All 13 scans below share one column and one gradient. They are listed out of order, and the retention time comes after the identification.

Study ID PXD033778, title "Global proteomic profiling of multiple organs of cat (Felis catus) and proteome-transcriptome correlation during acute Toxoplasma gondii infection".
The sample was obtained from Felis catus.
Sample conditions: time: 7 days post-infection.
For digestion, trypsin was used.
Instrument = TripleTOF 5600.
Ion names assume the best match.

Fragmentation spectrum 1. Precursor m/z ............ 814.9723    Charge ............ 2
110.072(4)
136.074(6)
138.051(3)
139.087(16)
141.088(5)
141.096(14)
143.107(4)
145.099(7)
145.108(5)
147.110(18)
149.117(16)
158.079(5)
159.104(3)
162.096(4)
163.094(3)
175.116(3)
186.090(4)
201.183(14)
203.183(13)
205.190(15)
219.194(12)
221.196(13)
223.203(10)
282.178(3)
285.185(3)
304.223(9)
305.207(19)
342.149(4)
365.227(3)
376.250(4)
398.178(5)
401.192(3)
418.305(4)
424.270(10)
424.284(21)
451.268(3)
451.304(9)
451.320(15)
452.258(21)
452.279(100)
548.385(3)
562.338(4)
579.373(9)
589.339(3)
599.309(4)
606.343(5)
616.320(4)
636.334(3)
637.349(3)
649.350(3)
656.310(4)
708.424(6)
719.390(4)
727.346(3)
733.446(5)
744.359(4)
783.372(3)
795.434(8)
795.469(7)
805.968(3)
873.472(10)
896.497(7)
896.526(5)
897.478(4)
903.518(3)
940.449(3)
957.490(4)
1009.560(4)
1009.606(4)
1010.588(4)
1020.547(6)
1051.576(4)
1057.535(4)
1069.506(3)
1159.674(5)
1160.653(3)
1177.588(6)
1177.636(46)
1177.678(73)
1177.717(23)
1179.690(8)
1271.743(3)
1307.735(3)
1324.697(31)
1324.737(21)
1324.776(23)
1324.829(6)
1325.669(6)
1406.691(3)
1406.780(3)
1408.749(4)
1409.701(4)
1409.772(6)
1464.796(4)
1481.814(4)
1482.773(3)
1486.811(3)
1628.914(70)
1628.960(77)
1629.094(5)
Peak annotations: 451.320 = y1 +K[+304.2054], 579.373 = y2 +Q, 708.424 = y3 +E, 896.497 = y5 +TS, 1177.678 = y8 +PAL, 589.339 = y8 2+, 452.279 = b1 +[+304.2054]-F, 733.446 = b4 +PAL, 1159.674 = y8-H2O, 1160.653 = y8-NH3, 903.518 = b6-H2O, 424.284 = a1, 805.968 = p-H2O 2+
Best hit: [+304.2054]-FPALTSEQK[+304.2054] (good, 95%)
Recorded at 25.9 min

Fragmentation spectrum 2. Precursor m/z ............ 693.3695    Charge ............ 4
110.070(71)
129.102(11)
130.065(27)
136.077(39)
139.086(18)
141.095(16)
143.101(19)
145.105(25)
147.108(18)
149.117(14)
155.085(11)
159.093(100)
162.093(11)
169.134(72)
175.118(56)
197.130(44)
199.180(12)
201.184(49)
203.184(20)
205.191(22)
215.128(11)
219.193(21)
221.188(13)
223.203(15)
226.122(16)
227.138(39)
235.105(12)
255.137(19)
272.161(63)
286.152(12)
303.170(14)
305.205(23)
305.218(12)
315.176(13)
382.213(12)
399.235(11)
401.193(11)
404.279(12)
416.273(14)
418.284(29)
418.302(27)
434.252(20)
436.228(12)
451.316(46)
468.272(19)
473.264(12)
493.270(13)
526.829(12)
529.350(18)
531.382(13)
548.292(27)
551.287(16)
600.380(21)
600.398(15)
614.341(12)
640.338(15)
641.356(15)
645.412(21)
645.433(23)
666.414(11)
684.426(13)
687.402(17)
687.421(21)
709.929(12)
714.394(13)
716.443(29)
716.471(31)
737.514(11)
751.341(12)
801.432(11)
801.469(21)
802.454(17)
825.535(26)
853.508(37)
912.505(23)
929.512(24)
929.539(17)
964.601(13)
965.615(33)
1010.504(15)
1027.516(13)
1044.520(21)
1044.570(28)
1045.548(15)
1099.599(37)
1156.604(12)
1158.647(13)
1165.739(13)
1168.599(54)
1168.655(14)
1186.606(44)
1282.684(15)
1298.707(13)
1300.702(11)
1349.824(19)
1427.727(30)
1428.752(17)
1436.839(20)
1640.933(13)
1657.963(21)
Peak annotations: 175.118 = y1 +R, 416.273 = y3 +LQ, 529.350 = y4 +L, 600.380 = y5 +A, 687.421 = y6 +S, 801.469 = y7 +N, 929.512 = y8 +Q, 1044.570 = y9 +D, 418.302 = b1 +[+304.2054]-I, 531.382 = b2 +L, 645.433 = b3 +N, 716.471 = b4 +A, 853.508 = b5 +H, 1099.599 = b7 +MD, 1186.606 = b8 +S, 714.394 = b10 2+ +LQ, 1298.707 = b20 2+, 286.152 = y2-NH3, 399.235 = y3-NH3, 912.505 = y8-NH3, 1027.516 = y9-NH3, 1168.599 = b8-H2O, 1282.684 = b9-NH3, 641.356 = b9-H2O 2+, 825.535 = a5, 272.161 = int(SAL), 110.070 = imm. H, 159.093 = imm. W, 305.218 = cleaved tag
Best hit: [+304.2054]-ILNAHMDSLQWIDQNSALLQR (firm, 99%)
Recorded at 39.0 min

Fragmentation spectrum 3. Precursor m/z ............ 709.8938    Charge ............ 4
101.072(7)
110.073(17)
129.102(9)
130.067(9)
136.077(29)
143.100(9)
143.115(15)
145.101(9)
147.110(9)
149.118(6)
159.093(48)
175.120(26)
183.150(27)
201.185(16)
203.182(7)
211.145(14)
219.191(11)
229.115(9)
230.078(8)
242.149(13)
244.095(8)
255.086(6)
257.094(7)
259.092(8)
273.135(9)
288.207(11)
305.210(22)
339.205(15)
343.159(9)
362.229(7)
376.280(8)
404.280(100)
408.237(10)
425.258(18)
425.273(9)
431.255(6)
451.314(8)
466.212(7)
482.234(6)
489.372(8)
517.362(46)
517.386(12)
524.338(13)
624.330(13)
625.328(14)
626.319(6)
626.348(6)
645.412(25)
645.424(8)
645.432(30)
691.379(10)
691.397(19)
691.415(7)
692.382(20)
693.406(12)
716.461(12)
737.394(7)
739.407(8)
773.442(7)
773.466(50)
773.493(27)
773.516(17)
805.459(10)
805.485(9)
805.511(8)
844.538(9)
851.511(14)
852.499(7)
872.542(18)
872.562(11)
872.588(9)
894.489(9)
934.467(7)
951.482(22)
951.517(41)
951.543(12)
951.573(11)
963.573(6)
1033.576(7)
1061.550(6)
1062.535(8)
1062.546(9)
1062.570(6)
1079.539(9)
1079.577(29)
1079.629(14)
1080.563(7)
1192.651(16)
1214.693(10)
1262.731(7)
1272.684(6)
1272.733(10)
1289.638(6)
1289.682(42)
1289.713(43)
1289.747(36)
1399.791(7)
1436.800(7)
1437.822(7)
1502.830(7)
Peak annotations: 175.120 = y1 +R, 288.207 = y2 +L, 425.258 = y3 +H, 524.338 = y4 +V, 894.489 = y8, 951.517 = y9 +G, 1079.577 = y10 +Q, 1192.651 = y11 +L, 1289.713 = y12 +P, 1436.800 = y13 +F, 404.280 = b1 +[+304.2054]-V, 517.362 = b2 +L, 645.424 = b3 +Q, 716.461 = b4 +A, 773.493 = b5 +G, 872.542 = b6 +V, 1214.693 = b9 +LDN, 408.237 = y3-NH3, 692.382 = y6-NH3, 934.467 = y9-NH3, 1062.546 = y10-NH3, 1272.684 = y12-NH3, 376.280 = a1, 489.372 = a2, 339.205 = int(PLQ), 343.159 = int(LDN), 101.072 = imm. Q, 110.073 = imm. H, 159.093 = imm. W
Best hit: [+304.2054]-VLQAGVLDNWFPLQGGQGQVHLR (firm, 99%)
Recorded at 41.2 min

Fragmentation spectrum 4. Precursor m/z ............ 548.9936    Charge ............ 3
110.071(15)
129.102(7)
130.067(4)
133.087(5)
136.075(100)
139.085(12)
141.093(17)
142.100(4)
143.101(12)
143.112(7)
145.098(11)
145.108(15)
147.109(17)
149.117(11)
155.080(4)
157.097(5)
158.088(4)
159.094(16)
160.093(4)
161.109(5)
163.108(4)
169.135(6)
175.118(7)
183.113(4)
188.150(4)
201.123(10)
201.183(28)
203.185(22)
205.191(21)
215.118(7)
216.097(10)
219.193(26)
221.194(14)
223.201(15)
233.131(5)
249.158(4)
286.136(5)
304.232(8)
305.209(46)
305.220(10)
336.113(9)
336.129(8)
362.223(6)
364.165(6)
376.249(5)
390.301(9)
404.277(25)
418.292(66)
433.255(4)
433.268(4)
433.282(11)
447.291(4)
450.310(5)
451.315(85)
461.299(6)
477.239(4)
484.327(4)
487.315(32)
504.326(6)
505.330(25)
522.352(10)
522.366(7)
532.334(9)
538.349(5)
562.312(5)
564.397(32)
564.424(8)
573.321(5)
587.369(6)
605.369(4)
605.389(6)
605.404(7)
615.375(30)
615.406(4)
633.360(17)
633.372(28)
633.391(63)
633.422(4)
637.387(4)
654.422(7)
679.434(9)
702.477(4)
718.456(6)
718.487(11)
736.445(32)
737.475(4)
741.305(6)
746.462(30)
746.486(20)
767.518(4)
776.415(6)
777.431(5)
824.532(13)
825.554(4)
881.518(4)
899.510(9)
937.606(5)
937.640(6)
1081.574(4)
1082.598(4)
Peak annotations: 451.315 = y1 +K[+304.2054], 564.397 = y2 +L, 679.434 = y3 +D, 736.445 = y4 +G, 899.510 = y5 +Y, 418.292 = b1 +[+304.2054]-I, 505.330 = b2 +S, 633.391 = b3 +Q, 746.462 = b4 +L, 1081.574 = b7 +YGD, 562.312 = y7-NH3 2+, 487.315 = b2-H2O, 615.375 = b3-H2O, 390.301 = a1, 605.389 = a3, 216.097 = int(SQ), 286.136 = int(GDL), 136.075 = imm. Y, 305.209 = cleaved tag
Best hit: [+304.2054]-ISQLYGDLK[+304.2054] (firm, 99%)
Recorded at 32.8 min

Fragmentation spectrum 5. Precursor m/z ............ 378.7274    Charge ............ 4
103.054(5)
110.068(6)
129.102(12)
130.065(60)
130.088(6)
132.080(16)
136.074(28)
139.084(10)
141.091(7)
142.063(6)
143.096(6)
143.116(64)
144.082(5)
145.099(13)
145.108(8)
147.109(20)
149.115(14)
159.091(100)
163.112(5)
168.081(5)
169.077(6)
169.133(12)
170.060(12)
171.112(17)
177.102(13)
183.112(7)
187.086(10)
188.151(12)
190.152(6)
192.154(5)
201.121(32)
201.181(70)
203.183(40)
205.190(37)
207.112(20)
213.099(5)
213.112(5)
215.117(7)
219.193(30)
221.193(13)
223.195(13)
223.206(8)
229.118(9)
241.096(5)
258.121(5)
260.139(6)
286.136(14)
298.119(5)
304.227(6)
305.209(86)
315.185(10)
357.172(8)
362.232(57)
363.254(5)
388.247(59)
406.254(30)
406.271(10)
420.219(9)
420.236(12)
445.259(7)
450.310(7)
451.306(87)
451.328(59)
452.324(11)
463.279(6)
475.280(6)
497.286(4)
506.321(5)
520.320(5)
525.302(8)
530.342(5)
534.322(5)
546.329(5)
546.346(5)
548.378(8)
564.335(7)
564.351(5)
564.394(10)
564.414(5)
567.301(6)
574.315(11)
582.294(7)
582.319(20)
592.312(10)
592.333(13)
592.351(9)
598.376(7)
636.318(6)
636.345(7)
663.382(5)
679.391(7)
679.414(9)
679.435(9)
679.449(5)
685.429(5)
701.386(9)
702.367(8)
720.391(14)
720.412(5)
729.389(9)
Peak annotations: 451.306 = y1 +K[+304.2054], 564.394 = y2 +L, 679.435 = y3 +D, 406.254 = b1 +[+304.2054]-T, 592.333 = b2 +W, 663.382 = b3 +A, 720.391 = b4 +G, 388.247 = y4-NH3 2+, 574.315 = b2-H2O, 702.367 = b4-H2O, 564.351 = a2, 159.091 = imm. W, 305.209 = cleaved tag
Best hit: [+304.2054]-TWAGIDLK[+304.2054] (good, 90%)
Recorded at 29.4 min

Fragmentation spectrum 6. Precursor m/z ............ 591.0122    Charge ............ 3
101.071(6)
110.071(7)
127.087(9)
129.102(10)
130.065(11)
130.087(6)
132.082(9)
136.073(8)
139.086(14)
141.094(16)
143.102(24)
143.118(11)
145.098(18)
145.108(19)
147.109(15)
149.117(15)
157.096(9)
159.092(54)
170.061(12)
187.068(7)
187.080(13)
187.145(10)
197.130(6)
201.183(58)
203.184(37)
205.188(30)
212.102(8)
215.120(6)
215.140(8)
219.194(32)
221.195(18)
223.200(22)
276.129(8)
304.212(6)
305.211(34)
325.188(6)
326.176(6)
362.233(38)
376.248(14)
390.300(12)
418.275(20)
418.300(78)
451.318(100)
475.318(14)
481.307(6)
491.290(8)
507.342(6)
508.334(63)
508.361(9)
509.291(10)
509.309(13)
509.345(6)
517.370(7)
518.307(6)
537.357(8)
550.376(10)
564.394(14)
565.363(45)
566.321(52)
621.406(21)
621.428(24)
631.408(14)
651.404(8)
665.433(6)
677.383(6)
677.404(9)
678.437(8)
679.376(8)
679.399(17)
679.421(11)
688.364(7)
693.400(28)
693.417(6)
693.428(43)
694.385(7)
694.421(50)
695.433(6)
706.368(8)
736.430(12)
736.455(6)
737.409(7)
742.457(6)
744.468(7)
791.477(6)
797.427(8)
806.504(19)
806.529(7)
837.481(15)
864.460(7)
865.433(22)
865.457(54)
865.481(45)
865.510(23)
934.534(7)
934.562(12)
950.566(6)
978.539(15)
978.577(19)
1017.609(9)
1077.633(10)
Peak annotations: 451.318 = y1 +K[+304.2054], 508.334 = y2 +G, 694.421 = y3 +W, 518.307 = y6 2+ +ELV, 362.233 = b1 +[+304.2054]-G, 509.309 = b2 +F, 566.321 = b3 +G, 679.399 = b4 +I, 736.430 = b5 +G, 865.481 = b6 +E, 978.539 = b7 +L, 1077.633 = b8 +V, 677.383 = y3-NH3, 1017.609 = y6-H2O, 491.290 = b2-H2O, 481.307 = a2, 837.481 = a6, 950.566 = a7, 159.092 = imm. W, 305.211 = cleaved tag
Best hit: [+304.2054]-GFGIGELVWGK[+304.2054] (firm, 99%)
Recorded at 38.6 min

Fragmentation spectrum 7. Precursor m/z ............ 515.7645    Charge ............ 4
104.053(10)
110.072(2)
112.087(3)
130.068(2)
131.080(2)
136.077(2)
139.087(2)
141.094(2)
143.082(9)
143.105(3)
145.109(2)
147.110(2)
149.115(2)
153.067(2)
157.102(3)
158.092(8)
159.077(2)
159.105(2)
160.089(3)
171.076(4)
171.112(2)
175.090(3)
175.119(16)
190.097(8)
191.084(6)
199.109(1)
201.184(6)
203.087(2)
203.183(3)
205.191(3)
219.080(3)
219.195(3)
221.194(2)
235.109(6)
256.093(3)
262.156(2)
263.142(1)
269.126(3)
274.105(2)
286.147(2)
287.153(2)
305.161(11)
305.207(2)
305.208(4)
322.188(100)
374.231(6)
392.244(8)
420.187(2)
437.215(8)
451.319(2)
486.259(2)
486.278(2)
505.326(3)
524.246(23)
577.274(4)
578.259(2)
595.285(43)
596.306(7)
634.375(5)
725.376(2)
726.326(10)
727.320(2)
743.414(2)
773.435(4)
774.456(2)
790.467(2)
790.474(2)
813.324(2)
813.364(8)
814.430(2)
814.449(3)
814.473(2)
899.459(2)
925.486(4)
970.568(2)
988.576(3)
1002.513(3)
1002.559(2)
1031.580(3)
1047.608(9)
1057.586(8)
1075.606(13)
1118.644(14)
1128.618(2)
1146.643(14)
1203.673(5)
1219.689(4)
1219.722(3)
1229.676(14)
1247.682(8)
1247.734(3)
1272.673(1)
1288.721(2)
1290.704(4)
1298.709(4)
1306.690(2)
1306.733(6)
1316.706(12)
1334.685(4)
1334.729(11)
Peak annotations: 175.119 = y1 +R, 322.188 = y2 +F, 437.215 = y3 +D, 524.246 = y4 +S, 595.285 = y5 +A, 726.326 = y6 +M, 813.364 = y7 +S, 392.244 = b1 +[+304.2054]-S, 505.326 = b2 +L, 634.375 = b3 +E, 790.474 = b4 +R, 988.576 = b6 +PT, 1075.606 = b7 +S, 1146.643 = b8 +A, 1247.682 = b9 +T, 1334.729 = b10 +S, 158.092 = y1-NH3, 305.161 = y2-NH3, 420.187 = y3-NH3, 577.274 = y5-H2O, 578.259 = y5-NH3, 970.568 = b6-H2O, 486.278 = b6-NH3 2+, 1229.676 = b9-H2O, 1316.706 = b10-H2O, 1047.608 = a7, 1118.644 = a8, 1306.733 = a10, 159.077 = int(SA), 171.112 = int(PT-CO), 175.090 = int(MA-CO), 191.084 = int(SM-CO), 199.109 = int(PT), 203.087 = int(MA), 219.080 = int(SM), 256.093 = int(ASD-H2O), 274.105 = int(ASD), 104.053 = imm. M, 112.087 = imm. R-NH3
Best hit: [+304.2054]-SLERPTSATSMASDFR (firm, 99%)
Recorded at 24.2 min

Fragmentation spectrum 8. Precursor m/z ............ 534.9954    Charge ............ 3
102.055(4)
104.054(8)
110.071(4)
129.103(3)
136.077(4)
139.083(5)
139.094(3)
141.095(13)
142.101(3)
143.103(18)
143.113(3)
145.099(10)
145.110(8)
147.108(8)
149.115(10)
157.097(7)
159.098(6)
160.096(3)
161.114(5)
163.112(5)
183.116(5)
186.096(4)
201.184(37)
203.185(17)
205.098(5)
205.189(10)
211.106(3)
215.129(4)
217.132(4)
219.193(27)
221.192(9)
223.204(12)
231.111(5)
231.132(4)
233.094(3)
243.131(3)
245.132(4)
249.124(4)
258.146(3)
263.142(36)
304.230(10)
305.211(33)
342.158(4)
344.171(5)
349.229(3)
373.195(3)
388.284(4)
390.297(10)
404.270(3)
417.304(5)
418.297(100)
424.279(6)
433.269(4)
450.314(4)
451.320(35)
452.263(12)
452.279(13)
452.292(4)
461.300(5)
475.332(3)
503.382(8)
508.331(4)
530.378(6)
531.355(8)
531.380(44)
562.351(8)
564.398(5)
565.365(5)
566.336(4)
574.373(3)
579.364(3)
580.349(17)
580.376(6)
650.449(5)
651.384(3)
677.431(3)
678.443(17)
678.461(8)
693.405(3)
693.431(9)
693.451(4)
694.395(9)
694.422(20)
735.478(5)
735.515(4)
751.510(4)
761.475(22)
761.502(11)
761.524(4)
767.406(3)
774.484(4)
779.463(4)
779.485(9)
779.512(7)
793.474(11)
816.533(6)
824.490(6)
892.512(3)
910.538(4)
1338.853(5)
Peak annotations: 451.320 = y1 +K[+304.2054], 580.349 = y2 +E, 693.451 = y3 +L, 824.490 = y4 +M, 418.297 = b1 +[+304.2054]-L, 531.380 = b2 +L, 678.443 = b3 +F, 779.485 = b4 +T, 910.538 = b5 +M, 562.351 = y2-H2O, 761.475 = b4-H2O, 892.512 = b5-H2O, 390.297 = a1, 503.382 = a2, 650.449 = a3, 102.055 = imm. E, 104.054 = imm. M, 305.211 = cleaved tag
Best hit: [+304.2054]-LLFTMLEK[+304.2054] (firm, 99%)
Recorded at 41.5 min

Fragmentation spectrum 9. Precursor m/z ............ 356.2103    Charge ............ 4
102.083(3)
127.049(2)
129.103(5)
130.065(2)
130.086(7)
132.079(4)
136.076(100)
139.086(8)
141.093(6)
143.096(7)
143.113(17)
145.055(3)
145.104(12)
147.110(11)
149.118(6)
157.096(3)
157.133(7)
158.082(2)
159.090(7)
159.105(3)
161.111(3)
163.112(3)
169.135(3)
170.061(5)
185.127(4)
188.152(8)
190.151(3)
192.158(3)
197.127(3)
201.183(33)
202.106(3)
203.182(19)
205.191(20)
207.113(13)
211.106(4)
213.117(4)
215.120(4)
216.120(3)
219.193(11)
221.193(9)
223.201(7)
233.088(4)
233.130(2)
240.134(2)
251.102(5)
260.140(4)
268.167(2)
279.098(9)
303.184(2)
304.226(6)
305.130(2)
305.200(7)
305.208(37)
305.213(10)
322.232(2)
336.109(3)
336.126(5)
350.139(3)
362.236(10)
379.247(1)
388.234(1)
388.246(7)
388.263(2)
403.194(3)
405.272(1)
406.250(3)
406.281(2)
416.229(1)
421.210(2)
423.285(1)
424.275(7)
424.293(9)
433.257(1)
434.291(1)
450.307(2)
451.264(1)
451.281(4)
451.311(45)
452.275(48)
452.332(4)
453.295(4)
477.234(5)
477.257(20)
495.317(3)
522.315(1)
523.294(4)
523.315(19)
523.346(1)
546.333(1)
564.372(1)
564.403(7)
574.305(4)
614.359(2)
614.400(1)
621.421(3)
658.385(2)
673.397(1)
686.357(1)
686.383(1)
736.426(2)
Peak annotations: 451.311 = y1 +K[+304.2054], 564.403 = y2 +L, 621.421 = y3 +G, 452.275 = b1 +[+304.2054]-F, 523.315 = b2 +A, 686.383 = b3 +Y, 434.291 = y1-NH3, 477.257 = y6-NH3 2+, 424.293 = a1, 495.317 = a2, 658.385 = a3, 136.076 = imm. Y, 305.213 = cleaved tag
Best hit: [+304.2054]-FAYDGLK[+304.2054] (firm, 99%)
Recorded at 26.3 min

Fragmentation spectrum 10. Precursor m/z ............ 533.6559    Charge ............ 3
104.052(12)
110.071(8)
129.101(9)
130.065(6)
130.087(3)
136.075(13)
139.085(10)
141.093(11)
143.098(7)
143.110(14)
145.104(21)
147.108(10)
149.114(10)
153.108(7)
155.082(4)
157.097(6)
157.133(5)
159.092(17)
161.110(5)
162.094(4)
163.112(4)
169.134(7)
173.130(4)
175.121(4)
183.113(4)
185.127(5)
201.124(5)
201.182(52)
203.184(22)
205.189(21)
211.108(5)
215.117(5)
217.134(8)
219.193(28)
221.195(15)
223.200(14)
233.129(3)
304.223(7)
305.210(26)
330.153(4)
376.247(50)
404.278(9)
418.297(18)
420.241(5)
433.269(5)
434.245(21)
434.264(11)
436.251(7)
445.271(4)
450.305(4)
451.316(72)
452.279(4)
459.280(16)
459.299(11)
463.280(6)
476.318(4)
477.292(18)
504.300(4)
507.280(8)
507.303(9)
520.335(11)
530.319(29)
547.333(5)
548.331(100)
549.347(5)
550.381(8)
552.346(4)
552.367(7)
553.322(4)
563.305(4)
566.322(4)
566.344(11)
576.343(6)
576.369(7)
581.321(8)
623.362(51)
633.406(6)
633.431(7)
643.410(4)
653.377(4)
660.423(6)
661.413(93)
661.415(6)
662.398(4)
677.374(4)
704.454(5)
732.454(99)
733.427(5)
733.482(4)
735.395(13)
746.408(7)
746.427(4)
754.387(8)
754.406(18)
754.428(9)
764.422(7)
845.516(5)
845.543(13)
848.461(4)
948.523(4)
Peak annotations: 451.316 = y1 +K[+304.2054], 566.344 = y2 +D, 623.362 = y3 +G, 754.406 = y4 +M, 434.245 = y5 2+ +I, 376.247 = b1 +[+304.2054]-A, 477.292 = b2 +T, 548.331 = b3 +A, 661.415 = b4 +L, 732.454 = b5 +A, 845.543 = b6 +I, 459.280 = b2-H2O, 530.319 = b3-H2O, 643.410 = b4-H2O, 520.335 = a3, 704.454 = a5, 157.133 = int(AL-CO), 185.127 = int(AL), 104.052 = imm. M, 305.210 = cleaved tag
Best hit: [+304.2054]-ATALAIMGDK[+304.2054] (good, 90%)
Recorded at 29.0 min

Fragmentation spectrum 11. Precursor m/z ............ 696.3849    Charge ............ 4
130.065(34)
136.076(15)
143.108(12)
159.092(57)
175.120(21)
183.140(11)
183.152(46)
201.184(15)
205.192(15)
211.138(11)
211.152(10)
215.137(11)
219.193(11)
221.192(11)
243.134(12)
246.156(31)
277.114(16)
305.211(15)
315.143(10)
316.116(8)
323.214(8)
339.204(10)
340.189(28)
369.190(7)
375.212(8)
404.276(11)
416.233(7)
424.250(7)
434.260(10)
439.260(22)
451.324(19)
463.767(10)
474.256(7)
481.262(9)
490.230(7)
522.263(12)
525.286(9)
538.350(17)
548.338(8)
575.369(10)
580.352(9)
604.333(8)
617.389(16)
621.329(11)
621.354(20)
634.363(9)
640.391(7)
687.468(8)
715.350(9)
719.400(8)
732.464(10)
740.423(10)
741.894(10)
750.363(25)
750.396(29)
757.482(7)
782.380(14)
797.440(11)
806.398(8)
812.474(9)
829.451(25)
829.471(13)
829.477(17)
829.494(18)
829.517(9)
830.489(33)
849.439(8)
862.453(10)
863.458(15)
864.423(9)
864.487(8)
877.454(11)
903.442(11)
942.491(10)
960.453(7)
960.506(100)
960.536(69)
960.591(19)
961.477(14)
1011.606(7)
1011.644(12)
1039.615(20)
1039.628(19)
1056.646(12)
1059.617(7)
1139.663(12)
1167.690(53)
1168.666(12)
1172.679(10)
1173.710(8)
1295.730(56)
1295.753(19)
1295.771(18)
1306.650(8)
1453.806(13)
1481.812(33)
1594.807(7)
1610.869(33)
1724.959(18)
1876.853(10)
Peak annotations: 175.120 = y1 +R, 246.156 = y2 +A, 522.263 = y4 +FE, 621.329 = y5 +V, 863.458 = y7 +IE, 960.506 = y8 +P, 1172.679 = y10 +LV, 829.477 = b5, 463.767 = b6 2+ +P, 1039.615 = b7 +L, 1167.690 = b8 +Q, 1295.730 = b9 +Q, 1481.812 = b10 +W, 1610.869 = b11 +E, 960.536 = b14 2+ +LVP, 942.491 = y8-H2O, 1453.806 = a10, 339.204 = int(PLQ), 369.190 = int(RPD), 782.380 = int(PLQQWE), 159.092 = imm. W, 305.211 = cleaved tag
Best hit: [+304.2054]-GVRPDPLQQWELVPIEVFEAR (firm, 99%)
Recorded at 44.8 min

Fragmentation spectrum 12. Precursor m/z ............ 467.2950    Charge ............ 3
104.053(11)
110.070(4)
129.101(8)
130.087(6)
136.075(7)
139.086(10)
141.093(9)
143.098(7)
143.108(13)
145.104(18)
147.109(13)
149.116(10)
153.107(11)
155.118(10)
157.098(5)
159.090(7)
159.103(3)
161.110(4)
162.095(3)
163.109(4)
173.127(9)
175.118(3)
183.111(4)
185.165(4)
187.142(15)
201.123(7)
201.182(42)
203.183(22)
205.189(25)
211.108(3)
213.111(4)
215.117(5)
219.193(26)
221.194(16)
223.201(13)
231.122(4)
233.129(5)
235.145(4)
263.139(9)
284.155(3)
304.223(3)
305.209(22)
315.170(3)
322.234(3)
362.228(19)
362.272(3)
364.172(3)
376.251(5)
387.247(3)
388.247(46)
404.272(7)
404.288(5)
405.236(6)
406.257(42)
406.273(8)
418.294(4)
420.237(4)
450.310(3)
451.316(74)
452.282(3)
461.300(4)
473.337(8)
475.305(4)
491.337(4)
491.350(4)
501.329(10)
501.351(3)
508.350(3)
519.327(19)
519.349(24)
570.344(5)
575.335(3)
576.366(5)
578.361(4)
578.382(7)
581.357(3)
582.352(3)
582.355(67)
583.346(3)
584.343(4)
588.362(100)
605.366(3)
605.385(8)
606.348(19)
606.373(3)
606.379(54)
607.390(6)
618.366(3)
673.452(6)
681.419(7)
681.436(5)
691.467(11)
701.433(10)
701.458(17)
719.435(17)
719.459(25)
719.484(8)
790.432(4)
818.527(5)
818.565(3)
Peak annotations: 451.316 = y1 +K[+304.2054], 582.355 = y2 +M, 681.419 = y3 +V, 406.257 = b1 +[+304.2054]-T, 519.349 = b2 +I, 606.379 = b3 +S, 719.459 = b4 +L, 818.527 = b5 +V, 501.329 = b2-H2O, 588.362 = b3-H2O, 701.458 = b4-H2O, 491.350 = a2, 578.382 = a3, 691.467 = a4, 461.300 = p-H2O 3+, 104.053 = imm. M, 305.209 = cleaved tag
Best hit: [+304.2054]-TISLVMK[+304.2054] (firm, 99%)
Recorded at 27.3 min

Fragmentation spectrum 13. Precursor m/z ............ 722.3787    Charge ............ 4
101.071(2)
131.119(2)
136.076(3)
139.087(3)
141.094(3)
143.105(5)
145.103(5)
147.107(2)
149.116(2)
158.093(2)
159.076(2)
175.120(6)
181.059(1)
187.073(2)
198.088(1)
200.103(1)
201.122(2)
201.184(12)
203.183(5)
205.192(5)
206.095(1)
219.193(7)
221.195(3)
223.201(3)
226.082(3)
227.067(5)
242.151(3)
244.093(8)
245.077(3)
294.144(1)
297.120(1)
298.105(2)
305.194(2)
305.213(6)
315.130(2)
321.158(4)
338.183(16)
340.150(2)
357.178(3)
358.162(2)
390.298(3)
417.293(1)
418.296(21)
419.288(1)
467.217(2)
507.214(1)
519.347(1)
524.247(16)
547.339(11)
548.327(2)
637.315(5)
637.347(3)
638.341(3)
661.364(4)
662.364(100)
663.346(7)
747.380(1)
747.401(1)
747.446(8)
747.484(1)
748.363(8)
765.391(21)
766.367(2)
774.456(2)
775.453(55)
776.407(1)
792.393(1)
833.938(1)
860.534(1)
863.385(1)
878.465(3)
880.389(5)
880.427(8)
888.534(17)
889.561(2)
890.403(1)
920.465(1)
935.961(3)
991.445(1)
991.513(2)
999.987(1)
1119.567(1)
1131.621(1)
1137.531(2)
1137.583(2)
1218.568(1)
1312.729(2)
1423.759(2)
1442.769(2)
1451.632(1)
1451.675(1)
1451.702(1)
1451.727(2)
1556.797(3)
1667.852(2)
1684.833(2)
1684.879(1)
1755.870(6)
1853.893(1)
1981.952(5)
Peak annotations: 175.120 = y1 +R, 338.183 = y2 +Y, 467.217 = y3 +E, 524.247 = y4 +G, 765.391 = y6 +QL, 880.427 = y7 +D, 1312.729 = y8 +K[+304.2054], 1556.797 = y10 +DE, 1684.833 = y11 +Q, 1755.870 = y12 +A, 935.961 = y13 2+ +D, 999.987 = y14 2+ +Q, 418.296 = b1 +[+304.2054]-L, 547.339 = b2 +E, 662.364 = b3 +D, 775.453 = b4 +L, 888.534 = b5 +L, 1131.621 = b7 +QD, 158.093 = y1-NH3, 321.158 = y2-NH3, 507.214 = y4-NH3, 747.380 = y6-H2O, 748.363 = y6-NH3, 863.385 = y7-NH3, 1423.759 = y9-H2O, 1853.893 = y13-NH3, 1981.952 = y14-NH3, 390.298 = a1, 519.347 = a2, 159.076 = int(DA-CO), 187.073 = int(DA), 200.103 = int(AQ), 227.067 = int(ED-H2O), 242.151 = int(LQ), 244.093 = int(QD), 245.077 = int(ED), 315.130 = int(QDA), 340.150 = int(EDL-H2O), 357.178 = int(LQD), 358.162 = int(EDL), 101.071 = imm. Q, 136.076 = imm. Y, 305.213 = cleaved tag
Best hit: [+304.2054]-LEDLLQDAQDEK[+304.2054]DQLGEYR (firm, 99%)
Recorded at 41.6 min